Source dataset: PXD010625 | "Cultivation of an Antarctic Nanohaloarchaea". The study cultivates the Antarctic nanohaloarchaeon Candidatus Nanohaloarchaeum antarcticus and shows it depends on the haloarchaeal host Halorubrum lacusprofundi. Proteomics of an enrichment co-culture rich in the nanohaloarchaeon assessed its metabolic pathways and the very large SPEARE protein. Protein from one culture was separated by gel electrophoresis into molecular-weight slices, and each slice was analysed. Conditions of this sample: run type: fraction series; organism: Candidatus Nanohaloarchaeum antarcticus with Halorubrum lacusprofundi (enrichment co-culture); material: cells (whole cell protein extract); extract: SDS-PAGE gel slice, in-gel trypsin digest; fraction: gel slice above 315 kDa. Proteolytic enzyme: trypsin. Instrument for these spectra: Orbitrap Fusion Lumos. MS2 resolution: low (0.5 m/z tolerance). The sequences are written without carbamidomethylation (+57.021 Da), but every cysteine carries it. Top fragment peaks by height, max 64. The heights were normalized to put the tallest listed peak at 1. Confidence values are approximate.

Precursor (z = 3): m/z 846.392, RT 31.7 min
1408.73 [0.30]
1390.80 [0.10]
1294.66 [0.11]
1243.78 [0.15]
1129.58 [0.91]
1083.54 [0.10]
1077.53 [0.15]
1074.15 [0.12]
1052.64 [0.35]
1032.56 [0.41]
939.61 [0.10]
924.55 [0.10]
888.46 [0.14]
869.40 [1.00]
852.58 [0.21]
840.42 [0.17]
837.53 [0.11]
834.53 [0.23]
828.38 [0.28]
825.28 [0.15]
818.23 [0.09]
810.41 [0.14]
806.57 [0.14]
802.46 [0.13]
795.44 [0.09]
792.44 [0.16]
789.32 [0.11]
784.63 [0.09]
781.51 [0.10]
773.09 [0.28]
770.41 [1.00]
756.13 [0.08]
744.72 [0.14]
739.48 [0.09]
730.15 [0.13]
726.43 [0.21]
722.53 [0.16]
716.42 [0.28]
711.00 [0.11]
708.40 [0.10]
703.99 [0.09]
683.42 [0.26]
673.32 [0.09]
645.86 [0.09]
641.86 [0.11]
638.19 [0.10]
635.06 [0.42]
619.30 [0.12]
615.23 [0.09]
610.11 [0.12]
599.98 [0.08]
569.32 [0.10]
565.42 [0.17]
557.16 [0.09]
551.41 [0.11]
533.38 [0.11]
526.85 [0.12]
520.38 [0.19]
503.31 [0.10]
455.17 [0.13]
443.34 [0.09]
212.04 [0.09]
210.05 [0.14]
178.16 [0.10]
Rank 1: LTVGPTPDAPETDNPYVSYNCAR
Probability: 0.99
Matched intensity: 45% | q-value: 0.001
Fragment ions: 503.31 (y_4-NH3) | 520.38 (y_4) | 551.41 (b_6-H2O) | 565.42 (y_9++) | 569.32 (b_6) | 683.42 (y_5) | 770.41 (y_6) | 781.51 (b_8) | 834.53 (b_9-H2O or y_14-H2O++) | 852.58 (b_9) | 869.40 (y_7) | 1032.56 (y_8) | 1129.58 (y_9) | 1243.78 (y_10) | 1294.66 (b_13) | 1408.73 (b_14)